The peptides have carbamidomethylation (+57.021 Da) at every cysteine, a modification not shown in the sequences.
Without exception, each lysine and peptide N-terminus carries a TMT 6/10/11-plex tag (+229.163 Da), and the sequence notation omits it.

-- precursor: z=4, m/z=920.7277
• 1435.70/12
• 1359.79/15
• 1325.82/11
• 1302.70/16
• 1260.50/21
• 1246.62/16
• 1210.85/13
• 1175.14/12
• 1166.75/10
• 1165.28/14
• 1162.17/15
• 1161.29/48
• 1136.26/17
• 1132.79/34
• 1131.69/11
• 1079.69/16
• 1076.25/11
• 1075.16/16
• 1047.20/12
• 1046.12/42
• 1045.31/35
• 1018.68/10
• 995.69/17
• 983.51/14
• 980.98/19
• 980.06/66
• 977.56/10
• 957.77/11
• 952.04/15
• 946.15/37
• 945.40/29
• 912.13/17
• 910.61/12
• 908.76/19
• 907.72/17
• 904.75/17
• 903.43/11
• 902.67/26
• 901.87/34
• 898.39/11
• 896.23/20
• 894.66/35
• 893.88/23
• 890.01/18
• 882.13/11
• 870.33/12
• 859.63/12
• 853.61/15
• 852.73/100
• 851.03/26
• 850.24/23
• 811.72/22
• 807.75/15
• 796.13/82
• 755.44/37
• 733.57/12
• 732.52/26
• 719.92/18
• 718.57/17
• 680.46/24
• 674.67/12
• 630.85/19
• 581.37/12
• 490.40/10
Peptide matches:
1. VCIDAETLEVGDCVSVIPDDSSKPLYLAR (prob. 90%)
Modifications: only the fixed ones | Theoretical neutral mass: 3678.8890 Da | Bonds covered: 11 of 28 | Protein's organism: Homo sapiens | Order not shown by the fragments: V1-T7, C13-V14, P18-K23, P24-R29
Ion assignments:
• 1435.70/12 "n/a"
• 1359.79/15 "b10"
• 1325.82/11 "n/a"
• 1302.70/16 "n/a"
• 1260.50/21 "b9"
• 1246.62/16 "n/a"
• 1210.85/13 "y20 2+"
• 1175.14/12 "n/a"
• 1166.75/10 "n/a"
• 1165.28/14 "n/a"
• 1162.17/15 "n/a"
• 1161.29/48 "y19 2+"
• 1136.26/17 "n/a"
• 1132.79/34 "y18 2+"
• 1131.69/11 "b8"
• 1079.69/16 "n/a"
• 1076.25/11 "n/a"
• 1075.16/16 "y17 2+"
• 1047.20/12 "n/a"
• 1046.12/42 "n/a"
• 1045.31/35 "b17 2+"
• 1018.68/10 "b7"
• 995.69/17 "n/a"
• 983.51/14 "n/a"
• 980.98/19 "n/a"
• 980.06/66 "b16-H2O 2+"
• 977.56/10 "n/a"
• 957.77/11 "n/a"
• 952.04/15 "n/a"
• 946.15/37 "n/a"
• 945.40/29 "y15 2+"
• 912.13/17 "n/a"
• 910.61/12 "n/a"
• 908.76/19 "n/a"
• 907.72/17 "n/a"
• 904.75/17 "n/a"
• 903.43/11 "n/a"
• 902.67/26 "n/a"
• 901.87/34 "y14 2+"
• 898.39/11 "n/a"
• 896.23/20 "b14 2+"
• 894.66/35 "n/a"
• 893.88/23 "n/a"
• 890.01/18 "n/a"
• 882.13/11 "n/a"
• 870.33/12 "n/a"
• 859.63/12 "n/a"
• 853.61/15 "n/a"
• 852.73/100 "y13 2+"
• 851.03/26 "n/a"
• 850.24/23 "n/a"
• 811.72/22 "n/a"
• 807.75/15 "y20 3+"
• 796.13/82 "y12 2+"
• 755.44/37 "y18 3+"
• 733.57/12 "y6 isotope"
• 732.52/26 "y6"
• 719.92/18 "n/a"
• 718.57/17 "n/a"
• 680.46/24 "n/a"
• 674.67/12 "n/a"
• 630.85/19 "y15 3+ or b9 2+"
• 581.37/12 "n/a"
• 490.40/10 "n/a"

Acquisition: The biological source of the sample is Homo sapiens. Peptides were generated by digestion with trypsin. Fragmentation by CID; spectra measured on Orbitrap Fusion Lumos. Expect fragment mass errors of up to 0.5 m/z.